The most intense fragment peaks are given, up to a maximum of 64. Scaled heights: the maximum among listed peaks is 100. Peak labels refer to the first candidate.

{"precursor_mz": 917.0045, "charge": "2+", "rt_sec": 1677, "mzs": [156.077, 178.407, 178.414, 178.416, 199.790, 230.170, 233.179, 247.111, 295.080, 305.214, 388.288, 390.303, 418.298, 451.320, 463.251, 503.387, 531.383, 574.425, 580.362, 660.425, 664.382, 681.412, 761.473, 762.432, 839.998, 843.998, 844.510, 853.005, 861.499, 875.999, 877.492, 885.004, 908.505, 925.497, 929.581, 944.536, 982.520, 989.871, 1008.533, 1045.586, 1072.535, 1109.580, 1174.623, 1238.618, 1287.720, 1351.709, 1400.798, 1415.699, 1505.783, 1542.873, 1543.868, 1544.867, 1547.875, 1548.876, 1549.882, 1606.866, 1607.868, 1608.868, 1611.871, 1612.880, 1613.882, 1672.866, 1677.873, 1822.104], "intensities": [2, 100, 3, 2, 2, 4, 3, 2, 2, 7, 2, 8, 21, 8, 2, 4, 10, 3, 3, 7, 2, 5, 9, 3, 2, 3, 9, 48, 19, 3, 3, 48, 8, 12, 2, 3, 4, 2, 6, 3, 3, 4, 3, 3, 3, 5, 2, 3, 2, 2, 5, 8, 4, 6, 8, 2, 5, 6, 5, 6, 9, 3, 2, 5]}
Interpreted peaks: tag ion 305.214 | a(1) 390.303 | b(1) 418.298 | y(1) 451.320 | y(5) 2+ 463.251 | a(2) 503.387 | b(2) 531.383 | y(2) 580.362 | b(3) 660.425 | y(3)-NH3 664.382 | y(3) 681.412 | b(4) 761.473 | b(5)-CH4SO 844.510 | y(5)-CH4SO 861.499 | precursor-CH4SO 2+ 885.004 | b(5) 908.505 | y(5) 925.497 | y(6)-CH4SO 1008.533 | y(6) 1072.535 | y(7)-CH4SO 1109.580 | y(8)-CH4SO 1238.618 | y(9)-CH4SO 1351.709 | y(9) 1415.699
Proposed sequence: (+304.21)-IIETM(+15.99)PM(+15.99)TEK(+304.21) [99%]
Mods: a TMTpro tag on the N-terminus, oxidation on M5, oxidation on M7 and a TMTpro tag on K10; Formula: C67[13C]14H139N13[15N]4O25S2; Precursor mass error: +1.3 ppm; Explained intensity: 42%; Backbone bonds with an ion: 8 of 9; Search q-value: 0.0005; Precursor neutral mass: 1831.994 Da

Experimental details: The sample material stems from Homo sapiens. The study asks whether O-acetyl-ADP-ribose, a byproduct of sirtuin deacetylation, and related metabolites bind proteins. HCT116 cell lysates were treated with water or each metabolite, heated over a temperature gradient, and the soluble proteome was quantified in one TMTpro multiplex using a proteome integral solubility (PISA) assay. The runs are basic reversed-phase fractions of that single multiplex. Digestion enzyme: trypsin. These are HCD spectra acquired on Orbitrap Fusion Lumos.